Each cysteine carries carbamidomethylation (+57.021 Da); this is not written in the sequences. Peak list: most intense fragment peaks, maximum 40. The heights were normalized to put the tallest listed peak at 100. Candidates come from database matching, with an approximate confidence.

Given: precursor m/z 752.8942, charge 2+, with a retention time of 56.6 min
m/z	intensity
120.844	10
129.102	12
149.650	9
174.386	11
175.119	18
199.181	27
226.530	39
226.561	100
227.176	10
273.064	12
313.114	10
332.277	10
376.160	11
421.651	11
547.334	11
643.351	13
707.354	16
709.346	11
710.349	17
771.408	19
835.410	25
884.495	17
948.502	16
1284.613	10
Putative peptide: LLDNTIQSLGQM(ox)R, fairly confident
Theoretical neutral mass: 1503.7715 Da; Precursor mass error: +1.5 ppm; Share of listed intensity explained: 32%; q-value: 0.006; From protein: Signal recognition particle subunit SRP68 (FOMPIDRAFT_1051844, S8FI71); Protein positions: 438-450; Measured neutral mass: 1503.774 Da; Stretches of unproven order: D3-T5, S8-M12
Matched peaks: 175.119 y1 | 199.181 a2 | 227.176 b2 | 643.351 y6-CH4SO | 707.354 y6 | 835.410 y7 | 884.495 y8-CH4SO | 948.502 y8

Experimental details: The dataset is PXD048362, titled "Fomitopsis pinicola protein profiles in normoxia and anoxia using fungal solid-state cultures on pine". The sample derives from Fomitopsis pinicola. Cleaved with trypsin. Source instrument: Orbitrap Exploris 480.